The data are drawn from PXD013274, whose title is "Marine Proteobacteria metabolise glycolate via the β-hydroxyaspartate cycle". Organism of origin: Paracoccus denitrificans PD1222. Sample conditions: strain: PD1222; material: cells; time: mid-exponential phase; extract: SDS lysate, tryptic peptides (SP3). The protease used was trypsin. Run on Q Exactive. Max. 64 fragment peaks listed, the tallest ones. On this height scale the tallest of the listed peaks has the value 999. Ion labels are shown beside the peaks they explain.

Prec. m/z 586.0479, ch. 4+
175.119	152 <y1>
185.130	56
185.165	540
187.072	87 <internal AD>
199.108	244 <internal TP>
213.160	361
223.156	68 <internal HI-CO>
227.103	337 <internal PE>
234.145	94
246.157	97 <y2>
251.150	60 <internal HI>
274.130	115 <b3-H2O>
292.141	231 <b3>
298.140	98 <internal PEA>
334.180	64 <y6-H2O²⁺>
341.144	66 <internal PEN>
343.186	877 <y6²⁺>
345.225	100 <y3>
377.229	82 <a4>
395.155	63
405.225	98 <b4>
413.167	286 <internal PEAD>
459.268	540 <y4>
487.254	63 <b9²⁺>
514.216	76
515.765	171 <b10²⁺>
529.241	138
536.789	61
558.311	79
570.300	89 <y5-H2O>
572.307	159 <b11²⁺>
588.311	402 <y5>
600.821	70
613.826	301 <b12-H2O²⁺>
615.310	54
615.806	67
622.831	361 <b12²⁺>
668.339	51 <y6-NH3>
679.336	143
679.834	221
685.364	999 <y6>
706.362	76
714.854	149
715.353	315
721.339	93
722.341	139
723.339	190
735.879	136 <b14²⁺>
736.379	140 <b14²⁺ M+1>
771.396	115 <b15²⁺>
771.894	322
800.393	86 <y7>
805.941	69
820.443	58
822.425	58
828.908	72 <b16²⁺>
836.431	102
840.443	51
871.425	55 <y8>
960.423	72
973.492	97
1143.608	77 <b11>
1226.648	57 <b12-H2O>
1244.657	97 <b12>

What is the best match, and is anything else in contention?
1) GPHIFNLGHGITPEADPENVAR, 99%

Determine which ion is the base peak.
The peak at m/z 685.364 belongs to y6, i.e. the last 6 residues (PENVAR), charge 1+.

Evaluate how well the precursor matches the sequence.
The expected m/z is 586.0475, making the error +0.6 ppm.